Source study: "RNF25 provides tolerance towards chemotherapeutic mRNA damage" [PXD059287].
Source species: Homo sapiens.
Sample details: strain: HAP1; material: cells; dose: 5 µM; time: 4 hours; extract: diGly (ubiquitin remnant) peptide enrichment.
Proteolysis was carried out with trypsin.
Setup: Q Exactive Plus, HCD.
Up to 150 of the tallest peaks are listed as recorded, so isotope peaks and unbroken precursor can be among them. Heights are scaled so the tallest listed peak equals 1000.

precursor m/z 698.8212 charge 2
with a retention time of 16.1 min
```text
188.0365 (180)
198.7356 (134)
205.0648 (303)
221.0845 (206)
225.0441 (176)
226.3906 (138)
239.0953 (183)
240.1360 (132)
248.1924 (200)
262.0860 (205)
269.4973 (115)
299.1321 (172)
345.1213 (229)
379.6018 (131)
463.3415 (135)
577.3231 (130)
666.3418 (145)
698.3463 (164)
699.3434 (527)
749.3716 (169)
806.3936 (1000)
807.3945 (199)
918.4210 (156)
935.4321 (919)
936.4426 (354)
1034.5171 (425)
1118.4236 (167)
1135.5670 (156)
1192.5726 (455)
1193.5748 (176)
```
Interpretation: GM(ox)GTVEGGDQSNPK(+4)
Conf.: 99%
Modifications: oxidation on M2 and a SILAC label on K14; Chemical formula: C54H85[2H]4N17O24S; Theoretical neutral mass: 1395.6238 Da; Explained intensity: 65%; Bond coverage: 8 of 13; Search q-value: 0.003; Source protein: Treacle protein (TCOF1, Q13428); Position in protein: 1424-1437; Observed mass: 1395.628 Da; Order not fixed by the main ion series: G1-M2, G8-D9, Q10-N12, P13-K14
What each peak is: b2 = 205.0648, y2 = 248.1924, b3 = 262.0860, b4-18 = 345.1213, y5 = 577.3231, y7 = 749.3716, y8 = 806.3936, y8 isotope = 807.3945, y9-17 = 918.4210, y9 = 935.4321, y9 isotope = 936.4426, y10 = 1034.5171, y11 = 1135.5670, y12 = 1192.5726, y12 isotope = 1193.5748